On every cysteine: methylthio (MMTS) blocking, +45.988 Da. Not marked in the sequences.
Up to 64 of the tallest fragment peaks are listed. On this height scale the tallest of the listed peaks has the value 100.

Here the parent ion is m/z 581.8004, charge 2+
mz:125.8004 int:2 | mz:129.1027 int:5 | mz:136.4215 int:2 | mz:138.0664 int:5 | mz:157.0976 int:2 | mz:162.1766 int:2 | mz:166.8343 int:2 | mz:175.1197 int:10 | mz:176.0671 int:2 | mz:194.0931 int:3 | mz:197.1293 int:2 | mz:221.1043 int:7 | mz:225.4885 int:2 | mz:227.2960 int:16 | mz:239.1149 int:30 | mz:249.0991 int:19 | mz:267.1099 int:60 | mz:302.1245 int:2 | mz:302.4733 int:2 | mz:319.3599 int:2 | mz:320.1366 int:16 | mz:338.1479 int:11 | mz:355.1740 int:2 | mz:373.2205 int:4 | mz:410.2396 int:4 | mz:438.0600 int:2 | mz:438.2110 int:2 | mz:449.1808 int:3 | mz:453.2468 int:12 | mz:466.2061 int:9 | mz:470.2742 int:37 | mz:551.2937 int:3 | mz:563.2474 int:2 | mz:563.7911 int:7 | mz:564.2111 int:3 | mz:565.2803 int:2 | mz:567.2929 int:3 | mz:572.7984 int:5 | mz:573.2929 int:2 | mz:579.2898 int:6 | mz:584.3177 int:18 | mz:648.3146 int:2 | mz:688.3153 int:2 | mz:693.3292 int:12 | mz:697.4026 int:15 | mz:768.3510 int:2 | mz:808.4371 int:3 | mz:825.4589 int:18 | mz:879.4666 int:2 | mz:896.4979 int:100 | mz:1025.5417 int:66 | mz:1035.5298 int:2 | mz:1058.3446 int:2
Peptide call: HEAQLNPPTR - high
Monoisotopic mass: 1161.5891 Da
Intensity explained: 84%
Backbone bonds with an ion: 8 of 9
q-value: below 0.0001
Order taken from the database: P8-T9
Peaks accounted for: {"896.4979": "y8", "1025.5417": "y9", "267.1099": "b2", "470.2742": "y4", "239.1149": "a2", "249.0991": "b2-H2O", "584.3177": "y5", "825.4589": "y7", "320.1366": "b3-H2O", "697.4026": "y6", "453.2468": "y4-NH3", "693.3292": "b6", "338.1479": "b3", "175.1197": "y1", "466.2061": "b4", "579.2898": "b5", "572.7984": "parent-H2O++", "373.2205": "y3", "551.2937": "a5", "567.2929": "y5-NH3", "449.1808": "b4-NH3", "808.4371": "y7-NH3", "573.2929": "parent-NH3++", "879.4666": "y8-NH3", "438.2110": "a4"}

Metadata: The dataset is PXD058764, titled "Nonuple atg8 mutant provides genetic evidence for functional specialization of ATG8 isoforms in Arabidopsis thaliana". Sample from Arabidopsis thaliana. Sample conditions: strain: Col-0; material: seedlings, 7-day-old; extract: streptavidin pull-down of biotinylated proteins, on-bead trypsin digest. Peptides were generated by digestion with trypsin. Instrument: Orbitrap Exploris 480 (fragmentation by HCD).